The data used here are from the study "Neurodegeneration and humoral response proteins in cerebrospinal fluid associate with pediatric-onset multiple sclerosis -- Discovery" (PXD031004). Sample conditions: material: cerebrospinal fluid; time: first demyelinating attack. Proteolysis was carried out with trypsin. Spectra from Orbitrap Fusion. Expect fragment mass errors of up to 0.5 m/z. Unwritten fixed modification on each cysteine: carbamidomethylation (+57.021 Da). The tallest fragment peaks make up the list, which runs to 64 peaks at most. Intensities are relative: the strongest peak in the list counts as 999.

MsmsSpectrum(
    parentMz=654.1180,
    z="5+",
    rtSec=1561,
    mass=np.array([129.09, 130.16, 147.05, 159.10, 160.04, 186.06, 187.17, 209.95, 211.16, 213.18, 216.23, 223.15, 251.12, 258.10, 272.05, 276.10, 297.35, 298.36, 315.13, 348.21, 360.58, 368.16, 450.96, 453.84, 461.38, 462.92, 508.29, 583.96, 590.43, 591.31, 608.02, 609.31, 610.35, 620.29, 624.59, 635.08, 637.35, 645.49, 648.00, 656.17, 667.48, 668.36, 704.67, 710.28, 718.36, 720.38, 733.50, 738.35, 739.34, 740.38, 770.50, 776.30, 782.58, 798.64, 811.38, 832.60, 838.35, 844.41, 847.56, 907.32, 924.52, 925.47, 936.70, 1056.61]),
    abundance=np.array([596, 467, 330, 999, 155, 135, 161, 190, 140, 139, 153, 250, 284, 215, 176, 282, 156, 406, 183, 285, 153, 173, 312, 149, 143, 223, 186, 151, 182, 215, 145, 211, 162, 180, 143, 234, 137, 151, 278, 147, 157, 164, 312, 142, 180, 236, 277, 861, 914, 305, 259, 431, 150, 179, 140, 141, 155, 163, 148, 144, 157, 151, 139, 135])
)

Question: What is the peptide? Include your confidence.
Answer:
#1 HIQETEWQSQEGKTGLEAISNHKETEEK [0.99]

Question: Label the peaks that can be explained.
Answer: 129.09 (y1-H2O+), 147.05 (y1+), 159.10 (W immonium), 223.15 (a2+), 251.12 (b2+), 258.10 (y2-H2O+), 276.10 (y2+), 450.96 (y7++), 462.92 (b7++), 508.29 (b4+), 609.31 (b5+), 710.28 (a6+ or y19+++), 738.35 (b6+), 739.34 (y20+++), 907.32 (b7-NH3+ or y16++), 924.52 (b7+)

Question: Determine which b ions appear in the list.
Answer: b2, b4, b5, b6 and b7.